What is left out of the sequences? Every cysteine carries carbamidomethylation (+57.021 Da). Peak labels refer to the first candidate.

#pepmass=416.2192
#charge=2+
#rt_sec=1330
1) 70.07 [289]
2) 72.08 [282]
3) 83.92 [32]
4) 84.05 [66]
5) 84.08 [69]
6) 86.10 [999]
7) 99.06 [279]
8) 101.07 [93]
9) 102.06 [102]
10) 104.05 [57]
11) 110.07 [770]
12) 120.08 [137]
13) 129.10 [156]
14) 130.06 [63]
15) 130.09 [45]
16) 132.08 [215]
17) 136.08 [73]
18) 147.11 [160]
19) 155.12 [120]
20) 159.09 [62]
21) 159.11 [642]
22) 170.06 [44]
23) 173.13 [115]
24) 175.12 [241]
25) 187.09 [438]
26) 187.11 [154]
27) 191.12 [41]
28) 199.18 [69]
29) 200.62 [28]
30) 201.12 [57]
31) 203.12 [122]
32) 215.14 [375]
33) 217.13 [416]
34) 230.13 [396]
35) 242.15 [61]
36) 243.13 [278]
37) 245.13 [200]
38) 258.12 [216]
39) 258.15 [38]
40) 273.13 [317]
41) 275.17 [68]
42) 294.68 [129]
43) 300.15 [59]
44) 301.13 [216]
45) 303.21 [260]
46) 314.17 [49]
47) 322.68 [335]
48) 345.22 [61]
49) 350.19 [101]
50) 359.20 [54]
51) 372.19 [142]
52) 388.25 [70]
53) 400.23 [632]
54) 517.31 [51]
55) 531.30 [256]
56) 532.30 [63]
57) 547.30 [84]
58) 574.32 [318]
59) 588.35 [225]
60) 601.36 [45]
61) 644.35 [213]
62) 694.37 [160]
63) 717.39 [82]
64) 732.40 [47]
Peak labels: 147.11: y1 +K, 275.17: y2 +Q, 388.25: y3 +I, 574.32: y5 +AD, 258.12: b2 +AW, 129.10: y1-H2O, 130.09: y1-NH3, 258.15: y2-NH3, 372.19: y6-NH3^2, 230.13: a2, 300.15: ADI internal, 84.05: immonium Q-NH3, 84.08: immonium K-NH3, 86.10: immonium L/I, 101.07: immonium Q, 159.09: immonium W
Plausible peptides: {"AWADIQK": "90%"}
Mods: none
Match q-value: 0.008
Taxon: Psylliodes chrysocephalus

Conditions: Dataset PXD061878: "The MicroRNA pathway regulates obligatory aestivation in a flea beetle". Sample origin: Psylliodes chrysocephalus. Recorded for this sample: material: whole body, adult females (pool of 4). Proteins were cut into peptides with trypsin. The fragmentation method was HCD, and the measurements were made on Q Exactive.